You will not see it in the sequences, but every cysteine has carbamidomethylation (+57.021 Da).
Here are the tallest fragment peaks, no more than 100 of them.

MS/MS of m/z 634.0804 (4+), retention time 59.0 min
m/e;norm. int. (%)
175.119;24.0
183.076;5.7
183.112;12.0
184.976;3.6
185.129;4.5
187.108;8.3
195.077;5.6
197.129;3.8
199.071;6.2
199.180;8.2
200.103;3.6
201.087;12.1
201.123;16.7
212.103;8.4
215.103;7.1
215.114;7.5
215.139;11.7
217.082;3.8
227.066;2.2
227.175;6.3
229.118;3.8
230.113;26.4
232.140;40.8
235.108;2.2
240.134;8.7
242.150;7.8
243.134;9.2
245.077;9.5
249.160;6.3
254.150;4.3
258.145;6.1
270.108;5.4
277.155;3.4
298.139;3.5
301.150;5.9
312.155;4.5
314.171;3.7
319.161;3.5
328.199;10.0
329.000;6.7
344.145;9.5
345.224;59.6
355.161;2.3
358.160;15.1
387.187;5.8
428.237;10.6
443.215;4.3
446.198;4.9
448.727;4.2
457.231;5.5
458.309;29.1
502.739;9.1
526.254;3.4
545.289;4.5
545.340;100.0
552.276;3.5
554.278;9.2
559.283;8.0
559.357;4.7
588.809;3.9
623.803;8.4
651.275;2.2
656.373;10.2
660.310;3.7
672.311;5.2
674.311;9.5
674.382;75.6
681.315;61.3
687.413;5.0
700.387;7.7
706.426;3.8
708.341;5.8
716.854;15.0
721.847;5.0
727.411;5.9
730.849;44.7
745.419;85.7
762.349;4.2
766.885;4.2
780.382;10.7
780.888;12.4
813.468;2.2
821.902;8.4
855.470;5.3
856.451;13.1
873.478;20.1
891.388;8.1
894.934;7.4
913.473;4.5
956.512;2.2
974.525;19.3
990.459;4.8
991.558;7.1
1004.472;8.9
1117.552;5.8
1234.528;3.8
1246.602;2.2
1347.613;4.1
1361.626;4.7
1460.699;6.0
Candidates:
* KEESCKEIIEDVVTQAESLLGR (99%)
Modified residues: only the fixed ones; Elemental formula: C106H181N29O40S; Precursor error: +7.2 ppm; Bond coverage: 18 of 21; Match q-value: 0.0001; Source protein: Probable nitronate monooxygenase (RIL182_00326, C7G5L2); Measured neutral mass: 2532.292 Da
Peak labels:
175.119: y1
183.076: AE-18 internal
183.112: VT-18 internal
187.108: DV-28 internal
199.071: ES-18 internal
199.180: II-28 internal
200.103: QA internal
201.087: AE internal
201.123: VT internal
212.103: TQ-18 internal
215.103: DV internal
215.114: y2-17
215.139: EI-28 internal
217.082: ES internal
227.066: ED-18 internal
227.175: II internal
230.113: TQ internal
232.140: y2
240.134: b2-18
243.134: EI internal
245.077: ED internal
258.145: b2
301.150: TQA internal
314.171: DVV internal
328.199: y3-17
344.145: EDV internal
345.224: y3
358.160: IED internal
387.187: b3
428.237: y8-18(2+)
443.215: EDVV internal
446.198: b7(2+)
457.231: IEDV internal
458.309: y4
502.739: b8(2+)
545.340: y5
554.278: b14(3+)
559.283: b9(2+)
623.803: b10(2+)
656.373: y6-18
672.311: b11-18(2+)
674.382: y6
681.315: b11(2+)
721.847: b12-18(2+)
727.411: y7-18
730.849: b12(2+)
745.419: y7
762.349: b6
780.382: b13(2+)
780.888: b13(2+) isotope
821.902: b14-18(2+)
855.470: y8-18
856.451: y8-17
873.478: y8
891.388: b7
894.934: b15(2+)
956.512: y9-18
974.525: y9
1004.472: b8
1117.552: b9
1246.602: b10
1361.626: b11
1460.699: b12

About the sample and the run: The sample is from Roseburia intestinalis L1-82. Recorded for this sample: strain: L1-82; genome: PRJNA30005; medium: YCFA with 0.5% glucose; time: mid-exponential phase. The protease used was trypsin. The instrument in this experiment was Q Exactive; ions were fragmented by HCD.